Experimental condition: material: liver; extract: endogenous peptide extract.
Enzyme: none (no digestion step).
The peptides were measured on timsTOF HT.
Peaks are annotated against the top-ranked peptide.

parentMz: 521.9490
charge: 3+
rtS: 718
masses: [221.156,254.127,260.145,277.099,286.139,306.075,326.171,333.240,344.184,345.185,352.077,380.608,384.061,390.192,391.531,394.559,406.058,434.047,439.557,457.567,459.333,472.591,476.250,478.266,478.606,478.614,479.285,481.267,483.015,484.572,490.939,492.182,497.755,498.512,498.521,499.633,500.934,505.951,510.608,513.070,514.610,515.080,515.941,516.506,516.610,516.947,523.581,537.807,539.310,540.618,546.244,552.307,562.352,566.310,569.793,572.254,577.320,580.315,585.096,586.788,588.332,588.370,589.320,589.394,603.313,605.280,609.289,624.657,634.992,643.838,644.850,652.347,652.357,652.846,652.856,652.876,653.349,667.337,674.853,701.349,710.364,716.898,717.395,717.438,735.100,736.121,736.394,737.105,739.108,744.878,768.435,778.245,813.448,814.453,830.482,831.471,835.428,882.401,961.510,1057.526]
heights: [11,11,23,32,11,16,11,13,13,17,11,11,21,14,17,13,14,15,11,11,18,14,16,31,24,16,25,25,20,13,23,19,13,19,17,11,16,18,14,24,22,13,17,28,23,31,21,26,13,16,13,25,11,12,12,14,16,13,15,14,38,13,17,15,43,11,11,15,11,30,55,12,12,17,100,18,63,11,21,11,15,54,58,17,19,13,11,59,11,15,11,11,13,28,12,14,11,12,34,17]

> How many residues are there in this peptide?
It has 13 residues.

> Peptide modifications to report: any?
No modification to report.

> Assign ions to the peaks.
- 459.333: y4
- 588.370: y5 +E
- 830.482: y7 +NQ
- 961.510: y8 +M
- 481.267: y8++
- 537.807: y9++ +I
- 588.332: y10++ +T
- 652.846: y11++ +E
- 716.898: y12++ +K
- 260.145: b2 +MK
- 603.313: b5 +ETI
- 813.448: y7-NH3
- 643.838: y11-H2O++
- 515.941: precursor-H2O+++
- 717.395: y12++ isotope

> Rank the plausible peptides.
  MKETIMNQEKLAK - 99%

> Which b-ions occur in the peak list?
b2 and b5.

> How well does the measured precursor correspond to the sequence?
We calculate m/z 521.9460, so the error is +5.8 ppm.